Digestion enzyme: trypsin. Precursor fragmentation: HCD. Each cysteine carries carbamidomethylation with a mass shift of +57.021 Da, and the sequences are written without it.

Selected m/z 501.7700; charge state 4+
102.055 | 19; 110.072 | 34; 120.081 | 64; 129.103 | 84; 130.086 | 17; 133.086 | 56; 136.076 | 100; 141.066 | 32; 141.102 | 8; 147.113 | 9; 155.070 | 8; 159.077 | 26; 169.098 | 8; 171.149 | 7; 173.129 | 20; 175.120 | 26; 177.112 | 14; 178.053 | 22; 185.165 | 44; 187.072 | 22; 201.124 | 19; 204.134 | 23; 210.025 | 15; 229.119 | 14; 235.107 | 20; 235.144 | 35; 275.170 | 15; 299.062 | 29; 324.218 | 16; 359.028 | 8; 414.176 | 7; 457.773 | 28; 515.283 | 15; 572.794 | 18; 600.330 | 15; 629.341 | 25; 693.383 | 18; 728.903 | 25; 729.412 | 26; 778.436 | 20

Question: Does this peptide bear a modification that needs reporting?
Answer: Modifications to report: none.

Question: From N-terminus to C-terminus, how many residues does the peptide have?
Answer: 17 amino acid residues.

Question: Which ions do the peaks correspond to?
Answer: {"y1": 175.12, "y7++": 457.77, "y8++": 515.28, "y9++": 572.79, "y10++": 629.34, "y11++": 693.38, "y12++": 728.90, "y13++": 778.44, "b2": 187.07, "a2": 159.08, "E immonium": 102.06, "Y immonium": 136.08}

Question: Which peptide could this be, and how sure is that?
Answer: GEYVVAKLDDLVNWARR - confident

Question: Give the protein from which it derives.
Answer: NADH dehydrogenase [ubiquinone] iron-sulfur protein 7, mitochondrial (NDUFS7, O75251), residues 60 to 76.

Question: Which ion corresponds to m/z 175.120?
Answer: For m/z 175.120, the assignment is y1: the last residue (R), charge 1+.